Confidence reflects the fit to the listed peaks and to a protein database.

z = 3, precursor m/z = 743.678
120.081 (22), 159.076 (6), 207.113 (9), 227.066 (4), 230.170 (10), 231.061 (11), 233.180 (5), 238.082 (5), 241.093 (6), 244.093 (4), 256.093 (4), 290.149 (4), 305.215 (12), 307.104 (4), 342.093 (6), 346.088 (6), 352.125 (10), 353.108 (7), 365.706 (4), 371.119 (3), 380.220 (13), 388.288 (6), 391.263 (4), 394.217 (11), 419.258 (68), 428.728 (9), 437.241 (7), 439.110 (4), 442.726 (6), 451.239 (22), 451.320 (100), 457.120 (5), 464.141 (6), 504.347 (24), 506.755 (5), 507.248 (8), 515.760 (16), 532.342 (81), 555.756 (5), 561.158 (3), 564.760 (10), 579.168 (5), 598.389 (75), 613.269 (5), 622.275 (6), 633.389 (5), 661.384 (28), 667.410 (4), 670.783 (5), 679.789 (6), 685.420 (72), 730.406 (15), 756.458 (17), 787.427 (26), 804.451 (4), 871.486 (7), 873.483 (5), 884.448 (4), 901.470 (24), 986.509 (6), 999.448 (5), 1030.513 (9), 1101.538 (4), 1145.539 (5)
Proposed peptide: (tmtpro)-NIES(ph)GNEDDDASFK(tmtpro)
Certainty: very strong
Close rivals: nothing close
Modified residues: a TMTpro tag on the N-terminus, phosphorylation on S4 and a TMTpro tag on K14
Formula: C78[13C]14H144N19[15N]4O38P
Calculated monoisotopic mass: 2228.0131 Da
Explained intensity: 71%
Cleavages seen: 11 of 13
Protein: Eukaryotic translation initiation factor 5B (EIF5B, O60841)
Protein positions: 211-224
Taxon: Homo sapiens
Precursor neutral mass: 2228.012 Da
Peptide ends: one end was not made by the enzyme
Residues the ladder does not order: S4-N6
Matched peaks: {"120.081": "immonium F", "159.076": "int. AS", "231.061": "int. DD", "244.093": "int. NE", "305.215": "intact tag", "346.088": "int. DDD", "391.263": "a1", "419.258": "b1", "451.320": "y1", "504.347": "a2", "532.342": "b2", "598.389": "y2", "633.389": "a3", "661.384": "b3", "667.410": "y3-18", "685.420": "y3", "730.406": "b4-98", "756.458": "y4", "787.427": "b5-98", "871.486": "y5", "901.470": "b6-98", "986.509": "y6", "999.448": "b6", "1030.513": "b7-98", "1101.538": "y7", "1145.539": "b8-98"}

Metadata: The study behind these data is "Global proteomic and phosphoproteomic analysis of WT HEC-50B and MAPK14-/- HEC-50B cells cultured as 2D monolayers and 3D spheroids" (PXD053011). Organism(s): Homo sapiens. Conditions of this sample: strain: HEC-50B; material: cells; time: 12 days culture; extract: phosphopeptides (Fe-NTA enrichment); mixed conditions: wild type and MAPK14 knockout, 2D monolayer and 3D spheroid; fraction: 4. Protein digestion was performed with trypsin. For these measurements the instrument was Orbitrap Exploris 480 and fragmentation was done by HCD.